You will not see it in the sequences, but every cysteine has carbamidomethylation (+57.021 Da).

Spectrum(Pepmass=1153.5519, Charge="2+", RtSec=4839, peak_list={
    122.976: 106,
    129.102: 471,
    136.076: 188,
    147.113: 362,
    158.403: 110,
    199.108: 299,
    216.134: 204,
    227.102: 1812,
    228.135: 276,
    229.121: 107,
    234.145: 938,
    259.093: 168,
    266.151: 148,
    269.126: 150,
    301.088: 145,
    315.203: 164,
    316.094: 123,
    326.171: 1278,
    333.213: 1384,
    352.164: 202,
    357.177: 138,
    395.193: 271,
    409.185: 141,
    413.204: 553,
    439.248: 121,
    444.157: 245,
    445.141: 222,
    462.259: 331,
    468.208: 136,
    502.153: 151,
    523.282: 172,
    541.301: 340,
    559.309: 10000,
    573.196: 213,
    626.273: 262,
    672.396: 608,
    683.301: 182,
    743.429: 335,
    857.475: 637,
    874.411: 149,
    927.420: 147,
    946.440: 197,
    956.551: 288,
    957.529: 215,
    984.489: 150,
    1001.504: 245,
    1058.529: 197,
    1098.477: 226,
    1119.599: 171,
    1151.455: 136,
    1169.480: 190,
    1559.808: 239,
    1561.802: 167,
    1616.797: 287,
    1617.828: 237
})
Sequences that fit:
1. AGVEEGM[Oxidation]GPGGGTAYVNAIPEVSK, probability 0.99
Monoisotopic mass: 2305.0896 Da; Error: -0.2 ppm; Share of listed intensity explained: 81%; Bonds covered: 13 of 23; Residues the ladder does not order: A1-V3, E5-G8, P9-A14
Fragment matches:
- y1, 147.113
- y2, 234.145
- y3, 333.213
- y4, 462.259
- y5, 559.309
- y6, 672.396
- y7, 743.429
- y8, 857.475
- y9, 956.551
- y10, 1119.599
- y16, 1559.808
- b3, 228.135
- b4, 357.177
- y1-H2O, 129.102
- y2-H2O, 216.134
- y3-H2O, 315.203
- y5-H2O, 541.301
- b5-H2O, 468.208
- b8-CH4SO, 683.301
- b14-H2O, 1169.480
- PE-CO internal, 199.108
- PE internal, 227.102
- VE internal, 229.121
- EE internal, 259.093
- GPGG internal, 269.126
- PEV internal, 326.171
- PEVS internal, 413.204
- imm Y, 136.076

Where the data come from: Recorded for this sample: organism: Clostridium kluyveri-dominated enrichment culture; material: cell pellet; medium: mineral medium. Proteolysis was carried out with trypsin. The mass spectrometer used was Q Exactive, with HCD as the fragmentation method.